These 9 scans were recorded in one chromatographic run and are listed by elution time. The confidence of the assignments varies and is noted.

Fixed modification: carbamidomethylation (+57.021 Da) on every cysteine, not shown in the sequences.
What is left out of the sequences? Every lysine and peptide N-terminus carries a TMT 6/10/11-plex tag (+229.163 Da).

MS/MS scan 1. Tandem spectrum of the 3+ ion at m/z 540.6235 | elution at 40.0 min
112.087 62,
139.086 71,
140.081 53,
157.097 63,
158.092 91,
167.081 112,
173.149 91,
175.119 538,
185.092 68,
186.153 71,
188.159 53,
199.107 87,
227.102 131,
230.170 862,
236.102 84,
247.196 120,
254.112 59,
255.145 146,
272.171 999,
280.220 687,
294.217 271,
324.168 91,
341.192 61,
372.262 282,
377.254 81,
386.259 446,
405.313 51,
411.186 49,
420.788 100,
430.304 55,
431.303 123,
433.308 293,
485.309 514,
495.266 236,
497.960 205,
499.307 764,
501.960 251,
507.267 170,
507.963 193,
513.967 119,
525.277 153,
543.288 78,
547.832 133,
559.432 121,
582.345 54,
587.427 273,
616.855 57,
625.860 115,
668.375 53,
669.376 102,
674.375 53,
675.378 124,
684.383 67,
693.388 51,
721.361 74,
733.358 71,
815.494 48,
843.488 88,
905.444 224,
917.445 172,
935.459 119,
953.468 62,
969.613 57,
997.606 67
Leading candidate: KPEPSSPS(ph)PR, probability 95%
Elemental formula: C62[13C]8H117N16[15N]2O23P
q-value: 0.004
Fragment assignments:
- 112.087: Imm-R-NH3
- 158.092: y1-NH3+
- 175.119: y1+
- 230.170: cleaved tag
- 255.145: y2-NH3+
- 272.171: y2+
- 294.217: b1++
- 341.192: y3-H3PO4+
- 411.186: internal-PEPS
- 499.307: b5++
- 507.963: precursor-H3PO4+++
- 525.277: y5-H3PO4+
- 559.432: a1+
- 582.345: b7-H2O++
- 587.427: b1+
- 625.860: b8-H3PO4++
- 935.459: y9-H3PO4+
- 969.613: a5+
- 997.606: b5+

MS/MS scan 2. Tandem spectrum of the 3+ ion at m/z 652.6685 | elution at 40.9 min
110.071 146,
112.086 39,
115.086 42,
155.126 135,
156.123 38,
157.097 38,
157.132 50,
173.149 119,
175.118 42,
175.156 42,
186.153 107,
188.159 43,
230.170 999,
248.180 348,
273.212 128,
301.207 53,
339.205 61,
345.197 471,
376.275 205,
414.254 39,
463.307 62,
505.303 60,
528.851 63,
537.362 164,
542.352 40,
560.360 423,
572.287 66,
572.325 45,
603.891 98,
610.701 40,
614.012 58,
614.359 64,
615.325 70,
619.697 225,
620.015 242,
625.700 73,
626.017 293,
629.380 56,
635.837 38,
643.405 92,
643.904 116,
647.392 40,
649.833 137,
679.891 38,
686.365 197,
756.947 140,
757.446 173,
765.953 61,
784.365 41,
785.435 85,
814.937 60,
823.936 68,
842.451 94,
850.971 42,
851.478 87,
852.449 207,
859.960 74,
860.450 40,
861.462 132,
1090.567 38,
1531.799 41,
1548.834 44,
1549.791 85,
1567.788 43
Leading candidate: PSGTNVGSSGRS(ph)PSK, probability 95%
Elemental formula: C72[13C]8H137N22[15N]2O30P
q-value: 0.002
Fragment assignments:
- 112.086: Imm-R-NH3
- 230.170: cleaved tag
- 376.275: y1+
- 414.254: b2+
- 463.307: y2+
- 542.352: y3-H2O+
- 560.360: y3+
- 572.325: b4+
- 615.325: b11++
- 620.015: precursor-H3PO4+++
- 629.380: y4-H3PO4+
- 649.833: b12-H3PO4++
- 686.365: b5+
- 785.435: b6+
- 842.451: b7+
- 1531.799: y14-H3PO4+

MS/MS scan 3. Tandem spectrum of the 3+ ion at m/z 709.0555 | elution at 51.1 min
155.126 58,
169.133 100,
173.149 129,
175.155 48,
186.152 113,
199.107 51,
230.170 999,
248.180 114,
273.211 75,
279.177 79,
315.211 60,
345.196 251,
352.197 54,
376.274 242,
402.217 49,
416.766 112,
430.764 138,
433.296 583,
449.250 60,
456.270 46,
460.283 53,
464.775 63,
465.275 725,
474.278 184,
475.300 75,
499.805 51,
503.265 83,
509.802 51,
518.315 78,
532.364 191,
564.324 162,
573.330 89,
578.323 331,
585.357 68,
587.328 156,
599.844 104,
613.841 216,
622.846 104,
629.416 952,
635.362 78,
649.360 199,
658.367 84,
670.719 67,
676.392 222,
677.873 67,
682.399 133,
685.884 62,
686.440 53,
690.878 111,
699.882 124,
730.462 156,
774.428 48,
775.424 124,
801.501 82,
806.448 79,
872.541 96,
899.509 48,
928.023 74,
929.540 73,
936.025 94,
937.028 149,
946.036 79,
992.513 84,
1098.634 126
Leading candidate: N(deam)GT(ph)KSPEAATPVGK, probability 90%
Elemental formula: C81[13C]12H157N19[15N]3O31P
Fragment assignments:
- 199.107: internal-TP
- 230.170: cleaved tag
- 315.211: y4++
- 345.196: b1+
- 376.274: y1+
- 402.217: b2+
- 433.296: y2+
- 465.275: b5-H3PO4++
- 532.364: y3+
- 578.323: b7-H3PO4++
- 613.841: b8-H3PO4++
- 629.416: y4+
- 649.360: b9-H3PO4++
- 676.392: precursor-H3PO4+++
- 699.882: b10-H3PO4++
- 730.462: y5+
- 801.501: y6+
- 872.541: y7+
- 929.540: b5-H3PO4+
- 1098.634: y9+

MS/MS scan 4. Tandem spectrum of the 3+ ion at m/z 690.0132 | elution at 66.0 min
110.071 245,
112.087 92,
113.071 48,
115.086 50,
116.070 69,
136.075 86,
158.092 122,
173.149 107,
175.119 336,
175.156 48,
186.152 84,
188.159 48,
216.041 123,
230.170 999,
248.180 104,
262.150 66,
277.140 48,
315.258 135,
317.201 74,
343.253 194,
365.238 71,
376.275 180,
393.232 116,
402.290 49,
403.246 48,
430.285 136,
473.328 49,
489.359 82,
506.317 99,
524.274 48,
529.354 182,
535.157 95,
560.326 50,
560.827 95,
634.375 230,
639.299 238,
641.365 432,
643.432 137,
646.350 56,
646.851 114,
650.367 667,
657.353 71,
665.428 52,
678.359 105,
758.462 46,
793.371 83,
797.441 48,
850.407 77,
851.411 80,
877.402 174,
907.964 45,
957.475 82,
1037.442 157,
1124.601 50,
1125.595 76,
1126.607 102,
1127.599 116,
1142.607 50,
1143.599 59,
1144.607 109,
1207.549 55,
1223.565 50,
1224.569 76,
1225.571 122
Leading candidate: SLVHRLS(ph)DGDMTSALR isolated at M+1, probability 85%
Elemental formula: C80[13C]4H145N25[15N]O30PS
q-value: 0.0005
Fragment assignments:
- 110.071: Imm-H
- 112.087: Imm-R-NH3
- 158.092: y1-NH3+
- 175.119: y1+
- 230.170: cleaved tag
- 317.201: b1+
- 402.290: a2+
- 403.246: b5-NH3++
- 430.285: b2+
- 529.354: b3+
- 560.326: b8-H3PO4++
- 560.827: b8-H3PO4++ 13C
- 646.350: b10-H3PO4++
- 646.851: b10-H3PO4++ 13C
- 678.359: y6+
- 850.407: y8+
- 851.411: y8+ 13C

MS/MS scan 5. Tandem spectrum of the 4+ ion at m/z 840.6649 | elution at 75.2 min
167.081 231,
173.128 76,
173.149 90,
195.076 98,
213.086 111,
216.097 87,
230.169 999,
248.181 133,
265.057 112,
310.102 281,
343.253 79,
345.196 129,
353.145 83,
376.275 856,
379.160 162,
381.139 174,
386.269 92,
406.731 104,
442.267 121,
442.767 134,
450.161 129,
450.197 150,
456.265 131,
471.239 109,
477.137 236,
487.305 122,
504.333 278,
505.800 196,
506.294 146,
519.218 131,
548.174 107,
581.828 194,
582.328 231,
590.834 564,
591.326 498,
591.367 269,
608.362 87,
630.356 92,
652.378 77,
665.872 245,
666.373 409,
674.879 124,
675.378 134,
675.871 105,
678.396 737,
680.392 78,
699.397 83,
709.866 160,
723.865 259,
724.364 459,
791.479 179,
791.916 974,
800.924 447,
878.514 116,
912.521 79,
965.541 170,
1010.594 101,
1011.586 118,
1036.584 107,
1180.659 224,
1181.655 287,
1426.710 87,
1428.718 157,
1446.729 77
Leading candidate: RTPNNVVST(ph)PAPS(ph)PDASQLASSLSSQK isolated at M+2, probability 60%; or RTPNNVVST(ph)PAPSPDAS(ph)QLASSLSSQK isolated at M+2, probability 20%; or RTPNNVVS(ph)TPAPS(ph)PDASQLASSLSSQK isolated at M+2, probability 15%
The fragments leave the site open.
Fragment assignments for the leading candidate:
- 230.169: cleaved tag
- 376.275: y1+
- 386.269: b1+
- 406.731: b5++
- 456.265: b6++
- 477.137: internal-PS(ph)PD
- 487.305: y2-NH3+
- 504.333: y2+
- 505.800: b7++
- 548.174: internal-PS(ph)PDA
- 590.834: b9-H3PO4++
- 591.367: y3+
- 630.356: y10-H2O++
- 674.879: b11-H3PO4++
- 675.378: b11-H3PO4++ 13C
- 678.396: y4+
- 723.865: b11++
- 724.364: b11++ 13C
- 791.479: y5+
- 878.514: y6+
- 965.541: y7+
- 1010.594: b7+
- 1036.584: y8+
- 1180.659: b9-H3PO4+
- 1181.655: b9-H3PO4+ 13C
- 1428.718: b11-H2O+
- 1446.729: b11+

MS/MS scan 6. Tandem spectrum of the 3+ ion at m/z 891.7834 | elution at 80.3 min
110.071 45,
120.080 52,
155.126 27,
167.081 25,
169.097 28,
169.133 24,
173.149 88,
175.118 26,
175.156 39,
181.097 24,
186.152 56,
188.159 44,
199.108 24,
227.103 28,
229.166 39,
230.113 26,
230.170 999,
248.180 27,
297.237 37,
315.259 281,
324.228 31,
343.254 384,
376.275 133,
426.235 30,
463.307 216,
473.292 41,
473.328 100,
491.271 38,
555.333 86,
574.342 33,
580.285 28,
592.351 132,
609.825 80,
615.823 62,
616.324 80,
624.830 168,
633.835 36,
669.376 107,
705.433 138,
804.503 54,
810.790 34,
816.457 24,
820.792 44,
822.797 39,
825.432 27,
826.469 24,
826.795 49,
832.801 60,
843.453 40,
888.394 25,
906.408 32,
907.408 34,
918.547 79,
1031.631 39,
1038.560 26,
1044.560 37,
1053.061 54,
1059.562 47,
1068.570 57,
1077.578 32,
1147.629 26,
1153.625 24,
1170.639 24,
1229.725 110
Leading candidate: LPN(deam)NSS(ph)RPS(ph)TPTINVLESK, probability 85%
Elemental formula: C103[13C]8H189N27[15N]2O42P2
Fragment assignments:
- 230.170: cleaved tag
- 315.259: a1+
- 343.254: b1+
- 376.275: y1+
- 426.235: internal-PTIN
- 463.307: y2+
- 491.271: b7-H3PO4++
- 555.333: b3+
- 574.342: y3-H2O+
- 592.351: y3+
- 669.376: b4+
- 705.433: y4+
- 804.503: y5+
- 825.432: b6-H3PO4+
- 918.547: y6+
- 1031.631: y7+
- 1229.725: y9+

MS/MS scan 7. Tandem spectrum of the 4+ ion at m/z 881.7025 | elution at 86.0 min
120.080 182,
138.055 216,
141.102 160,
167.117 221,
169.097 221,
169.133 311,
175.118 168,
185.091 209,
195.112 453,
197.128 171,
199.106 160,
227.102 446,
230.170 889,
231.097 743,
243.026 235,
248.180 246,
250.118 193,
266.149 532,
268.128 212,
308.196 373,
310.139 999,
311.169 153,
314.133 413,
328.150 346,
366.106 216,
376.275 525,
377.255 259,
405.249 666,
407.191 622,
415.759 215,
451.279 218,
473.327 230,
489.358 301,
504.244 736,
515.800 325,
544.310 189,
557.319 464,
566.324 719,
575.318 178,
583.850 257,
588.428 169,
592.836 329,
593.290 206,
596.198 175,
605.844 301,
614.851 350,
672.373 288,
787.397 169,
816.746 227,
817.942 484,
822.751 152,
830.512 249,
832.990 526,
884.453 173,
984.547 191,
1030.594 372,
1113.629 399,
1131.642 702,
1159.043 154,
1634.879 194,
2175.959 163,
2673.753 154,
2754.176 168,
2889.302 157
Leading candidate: KQDAETPPPPDPPAPETLLAPPPLPST(ph)PD, probability 85%; or KQDAETPPPPDPPAPETLLAPPPLPS(ph)TPD, probability 5%
The fragments leave the site open.
Elemental formula: C151[13C]8H250N33[15N]2O52P
Fragment assignments for the leading candidate:
- 230.170: cleaved tag
- 231.097: y2+
- 266.149: internal-PPA
- 308.196: internal-PPL
- 310.139: internal-PPD
- 314.133: y3-H3PO4+
- 328.150: internal-ETP
- 366.106: internal-PST(ph)
- 405.249: internal-PPPL
- 407.191: internal-PPPD
- 415.759: b3++
- 451.279: b4++
- 504.244: internal-PPPPD
- 515.800: b5++
- 557.319: b6-H2O++
- 566.324: b6++
- 593.290: internal-PPAPET
- 596.198: y5+
- 605.844: b7-H2O++
- 614.851: b7++
- 817.942: b11++
- 830.512: b3+
- 1030.594: b5+
- 1113.629: b6-H2O+
- 1131.642: b6+
- 1634.879: b11+

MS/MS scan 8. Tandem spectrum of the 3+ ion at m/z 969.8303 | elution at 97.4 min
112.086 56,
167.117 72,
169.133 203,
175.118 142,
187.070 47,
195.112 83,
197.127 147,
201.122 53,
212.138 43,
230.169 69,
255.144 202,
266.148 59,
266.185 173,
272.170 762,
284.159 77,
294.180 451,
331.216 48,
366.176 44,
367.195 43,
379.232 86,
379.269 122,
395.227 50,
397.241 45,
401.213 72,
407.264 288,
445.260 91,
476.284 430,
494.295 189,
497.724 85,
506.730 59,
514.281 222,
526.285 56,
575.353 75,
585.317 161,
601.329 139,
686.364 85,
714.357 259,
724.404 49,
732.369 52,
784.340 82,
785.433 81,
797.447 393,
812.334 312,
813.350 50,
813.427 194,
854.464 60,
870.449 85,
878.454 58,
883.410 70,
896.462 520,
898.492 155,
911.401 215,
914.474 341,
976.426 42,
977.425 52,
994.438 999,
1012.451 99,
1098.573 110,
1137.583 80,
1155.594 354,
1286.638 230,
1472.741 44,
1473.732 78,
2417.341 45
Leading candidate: TNS(ph)AEVTPPVLSVM(ox)GEATPVSIEPR isolated at M+1, probability 75%; or TNS(ph)AEVTP(ox)PVLSVMGEATPVSIEPR isolated at M+1, probability 10%; or TNS(ph)AEVTPP(ox)VLSVMGEATPVSIEPR isolated at M+1, probability 10%
The fragments leave the site open.
Fragment assignments for the leading candidate:
- 112.086: Imm-R-NH3
- 167.117: internal-PP-CO
- 169.133: internal-PV-CO
- 175.118: y1+
- 187.070: internal-GE
- 195.112: internal-PP
- 197.127: internal-PV
- 201.122: internal-VT
- 230.169: cleaved tag
- 255.144: y2-NH3+
- 266.148: internal-PVS-H2O
- 272.170: y2+
- 284.159: internal-PVS
- 294.180: internal-PPV
- 331.216: b1+
- 395.227: internal-VTPP
- 397.241: internal-PVLS
- 401.213: y3+
- 407.264: internal-PPVL
- 445.260: b2+
- 494.295: internal-PPVLS
- 514.281: b3-H3PO4+
- 526.285: internal-PVSIE
- 585.317: b4-H3PO4+
- 601.329: y5+
- 714.357: b5-H3PO4+
- 784.340: a5+
- 797.447: y7+
- 812.334: b5+
- 813.427: b6-H3PO4+
- 883.410: a6+
- 898.492: y8+
- 911.401: b6+
- 914.474: b7-H3PO4+
- 994.438: b7-H2O+
- 1012.451: b7+
- 1098.573: y10+
- 1137.583: y11-H2O+
- 1155.594: y11+

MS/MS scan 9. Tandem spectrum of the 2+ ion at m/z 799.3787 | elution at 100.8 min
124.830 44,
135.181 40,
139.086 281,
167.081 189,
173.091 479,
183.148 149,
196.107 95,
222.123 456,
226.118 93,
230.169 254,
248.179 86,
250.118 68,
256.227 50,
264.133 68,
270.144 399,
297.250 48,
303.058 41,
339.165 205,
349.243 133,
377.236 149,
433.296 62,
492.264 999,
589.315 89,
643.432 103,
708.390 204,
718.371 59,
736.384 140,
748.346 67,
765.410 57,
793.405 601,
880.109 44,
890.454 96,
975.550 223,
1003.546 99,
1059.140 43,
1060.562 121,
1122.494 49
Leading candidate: FDPFGPIGTS(ph)PPG, probability 98%
Elemental formula: C69[13C]4H106N14[15N]O23P
Fragment assignments:
- 173.091: y2+
- 230.169: cleaved tag
- 270.144: y3+
- 339.165: y4-H3PO4+
- 349.243: a1+
- 377.236: b1+
- 492.264: b2+
- 589.315: b3+
- 708.390: a4+
- 718.371: b4-H2O+
- 736.384: b4+
- 765.410: a5+
- 793.405: b5+
- 890.454: b6+
- 975.550: a7+
- 1003.546: b7+
- 1060.562: b8+

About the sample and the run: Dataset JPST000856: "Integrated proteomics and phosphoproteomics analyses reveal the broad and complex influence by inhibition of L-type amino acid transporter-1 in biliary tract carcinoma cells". The material is from Homo sapiens. Conditions of this sample: strain: HuCCT1; material: biliary tract cancer cells; extract: IMAC phosphopeptide enrichment. Digestion enzyme: trypsin. These spectra were measured on Q Exactive.